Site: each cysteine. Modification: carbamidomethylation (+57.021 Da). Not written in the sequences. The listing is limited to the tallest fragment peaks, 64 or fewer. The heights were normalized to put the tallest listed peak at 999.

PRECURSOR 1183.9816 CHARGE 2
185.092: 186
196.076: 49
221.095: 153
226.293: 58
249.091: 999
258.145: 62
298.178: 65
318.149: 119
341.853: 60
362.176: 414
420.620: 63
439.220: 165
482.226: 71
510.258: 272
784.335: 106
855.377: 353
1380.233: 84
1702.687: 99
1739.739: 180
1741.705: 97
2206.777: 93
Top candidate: M[Oxidation]TLSDPSEM[Oxidation]DELMSEEAYEK
Probability correct: 60%
Next best: M[Oxidation]TLSDPSEMDELM[Oxidation]SEEAYEK [25%]
Protein's organism: Mus musculus
Ion assignments (top candidate): 185.09 b2-CH4SO; 221.10 a2; 249.09 b2; 258.15 y2-H2O; 298.18 b3-CH4SO; 362.18 b3; 439.22 y3; 510.26 y4; 855.38 y7; 1739.74 y15-CH4SO

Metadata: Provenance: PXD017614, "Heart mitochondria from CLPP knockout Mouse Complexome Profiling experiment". The sample derives from Mus musculus. Sample conditions: material: heart mitochondria; extract: digitonin, BN-PAGE gel slices. Enzyme used for proteolysis: trypsin. Mass spectrometer used: Q Exactive. Processing: isotope clusters collapsed and converted to charge 1; other peaks left as measured.